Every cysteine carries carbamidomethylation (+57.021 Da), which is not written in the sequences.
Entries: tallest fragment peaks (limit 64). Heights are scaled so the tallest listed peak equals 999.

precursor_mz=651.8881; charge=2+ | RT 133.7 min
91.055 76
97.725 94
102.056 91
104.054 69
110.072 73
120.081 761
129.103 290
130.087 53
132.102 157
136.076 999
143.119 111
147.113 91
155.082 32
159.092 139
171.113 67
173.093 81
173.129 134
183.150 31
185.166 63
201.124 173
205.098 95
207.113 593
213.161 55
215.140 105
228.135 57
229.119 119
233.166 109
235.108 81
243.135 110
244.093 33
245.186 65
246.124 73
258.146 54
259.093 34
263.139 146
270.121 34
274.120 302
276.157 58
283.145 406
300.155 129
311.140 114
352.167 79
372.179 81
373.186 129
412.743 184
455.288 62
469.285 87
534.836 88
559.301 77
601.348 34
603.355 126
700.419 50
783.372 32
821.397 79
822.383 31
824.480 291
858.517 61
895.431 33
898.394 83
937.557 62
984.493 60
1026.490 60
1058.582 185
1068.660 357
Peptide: SFPIRVPGFGLL
Confidence: 99%
Alternatives: -
Modified residues: none
Calculated monoisotopic mass: 1301.7496 Da
Error: +9.2 ppm
Cleavages seen: 6 of 11
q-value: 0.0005
Source protein: Integrin beta (NEMVEDRAFT_v1g91193, A7RRW0)
Protein positions: 394-405
Taxon: Nematostella vectensis
Residues whose order the peaks leave open: S1-F2, P3-I4, P7-G10
Ions assigned:
91.055 76 n/a
97.725 94 n/a
102.056 91 n/a
104.054 69 n/a
110.072 73 n/a
120.081 761 F immonium
129.103 290 n/a
130.087 53 n/a
132.102 157 y1
136.076 999 n/a
143.119 111 n/a
147.113 91 n/a
155.082 32 n/a
159.092 139 n/a
171.113 67 n/a
173.093 81 n/a
173.129 134 n/a
183.150 31 n/a
185.166 63 n/a
201.124 173 n/a
205.098 95 n/a
207.113 593 a2
213.161 55 n/a
215.140 105 n/a
228.135 57 n/a
229.119 119 n/a
233.166 109 n/a
235.108 81 b2
243.135 110 n/a
244.093 33 n/a
245.186 65 y2
246.124 73 n/a
258.146 54 n/a
259.093 34 n/a
263.139 146 n/a
270.121 34 n/a
274.120 302 n/a
276.157 58 n/a
283.145 406 n/a
300.155 129 n/a
311.140 114 n/a
352.167 79 n/a
372.179 81 n/a
373.186 129 n/a
412.743 184 n/a
455.288 62 n/a
469.285 87 n/a
534.836 88 y10²⁺
559.301 77 n/a
601.348 34 b5
603.355 126 y6
700.419 50 b6
783.372 32 n/a
821.397 79 n/a
822.383 31 n/a
824.480 291 n/a
858.517 61 y8
895.431 33 n/a
898.394 83 n/a
937.557 62 n/a
984.493 60 n/a
1026.490 60 n/a
1058.582 185 b10
1068.660 357 y10

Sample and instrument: Organism(s): Nematostella vectensis. Digestion protease: trypsin. Acquisition details: instrument Q Exactive, fragmentation HCD.